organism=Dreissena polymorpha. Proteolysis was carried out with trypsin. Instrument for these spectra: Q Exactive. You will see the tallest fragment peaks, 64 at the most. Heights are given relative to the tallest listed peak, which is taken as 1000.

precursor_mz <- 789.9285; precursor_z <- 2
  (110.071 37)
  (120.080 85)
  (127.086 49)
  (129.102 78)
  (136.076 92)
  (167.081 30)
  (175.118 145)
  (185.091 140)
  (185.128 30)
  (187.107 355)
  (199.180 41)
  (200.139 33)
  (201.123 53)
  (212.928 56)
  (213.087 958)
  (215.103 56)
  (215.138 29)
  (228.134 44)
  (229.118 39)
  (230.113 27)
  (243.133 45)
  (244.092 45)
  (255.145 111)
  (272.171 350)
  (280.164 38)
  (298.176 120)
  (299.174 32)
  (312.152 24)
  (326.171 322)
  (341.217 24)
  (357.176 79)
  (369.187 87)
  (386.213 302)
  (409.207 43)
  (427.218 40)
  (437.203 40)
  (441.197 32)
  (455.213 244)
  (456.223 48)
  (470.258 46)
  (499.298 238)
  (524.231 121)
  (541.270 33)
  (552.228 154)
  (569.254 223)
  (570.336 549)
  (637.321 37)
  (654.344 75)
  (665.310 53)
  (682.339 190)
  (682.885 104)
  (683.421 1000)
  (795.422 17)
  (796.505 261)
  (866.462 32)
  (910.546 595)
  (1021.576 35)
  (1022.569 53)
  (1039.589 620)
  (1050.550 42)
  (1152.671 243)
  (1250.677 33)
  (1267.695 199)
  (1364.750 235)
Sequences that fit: {"DVPDIENILALNPR": "firm, 99%"}
Precursor error: +0.7 ppm; Bond coverage: 12 of 13; Protein: Dihydropyrimidine dehydrogenase [NADP(+)] (DPMN_064055, A0A9D4CCY5)
Labelled peaks: 683.421 is y6, 213.087 is int(PD), 1039.589 is y9, 910.546 is y8, 570.336 is y5, 187.107 is a2, 272.171 is y2, 326.171 is int(PDI), 386.213 is y3, 796.505 is y7, 455.213 is int(PDIE), 1152.671 is y10, 499.298 is y4, 1364.750 is y12, 569.254 is int(PDIEN), 1267.695 is y11, 682.339 is int(PDIENI), 175.118 is y1, 185.091 is int(PD-CO), 255.145 is y2-NH3, 682.885 is y12^2, 369.187 is y3-NH3, 357.176 is int(IEN), 215.103 is b2, 201.123 is int(DI-CO), 1022.569 is y9-NH3, 470.258 is int(IENI), 244.092 is int(EN), 243.133 is int(IE), 228.134 is int(NI), 229.118 is int(DI), 1021.576 is y9-H2O, 1250.677 is y11-NH3, 200.139 is int(NI-CO), 299.174 is int(ALN), 185.128 is int(LA), 215.138 is int(IE-CO), 341.217 is int(NIL), 312.152 is b3